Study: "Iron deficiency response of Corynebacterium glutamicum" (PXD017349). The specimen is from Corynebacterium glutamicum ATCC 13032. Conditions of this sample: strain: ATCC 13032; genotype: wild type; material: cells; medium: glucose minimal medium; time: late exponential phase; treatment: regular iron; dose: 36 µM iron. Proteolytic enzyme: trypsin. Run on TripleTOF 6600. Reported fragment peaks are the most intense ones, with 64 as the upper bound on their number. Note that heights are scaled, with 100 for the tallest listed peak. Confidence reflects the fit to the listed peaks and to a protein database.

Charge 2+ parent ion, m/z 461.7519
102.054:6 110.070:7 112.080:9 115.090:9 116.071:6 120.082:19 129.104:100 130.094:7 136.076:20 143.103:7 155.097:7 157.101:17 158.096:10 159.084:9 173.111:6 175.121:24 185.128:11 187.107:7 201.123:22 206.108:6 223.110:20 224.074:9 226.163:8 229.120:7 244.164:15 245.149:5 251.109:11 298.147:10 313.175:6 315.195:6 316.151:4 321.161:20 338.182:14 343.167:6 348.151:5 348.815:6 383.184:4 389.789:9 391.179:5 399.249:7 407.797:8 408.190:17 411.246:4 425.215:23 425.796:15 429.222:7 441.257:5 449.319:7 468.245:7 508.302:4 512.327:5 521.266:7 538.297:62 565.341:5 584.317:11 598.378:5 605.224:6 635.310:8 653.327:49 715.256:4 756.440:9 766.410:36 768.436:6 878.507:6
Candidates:
1) GVLDISYR, probability 0.99
Chemical formula: C41H67N11O13 | Matched intensity: 48% | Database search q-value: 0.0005 | Taxon: Corynebacterium glutamicum | Order not shown by the fragments: G1-V2
Assigned peaks: 129.104 -> a2; 136.076 -> Y immonium; 175.121 -> y1; 201.123 -> int(IS); 229.120 -> int(LD); 316.151 -> int(DIS); 338.182 -> y2; 408.190 -> y3-17; 425.215 -> y3; 538.297 -> y4; 635.310 -> y5-18; 653.327 -> y5; 766.410 -> y6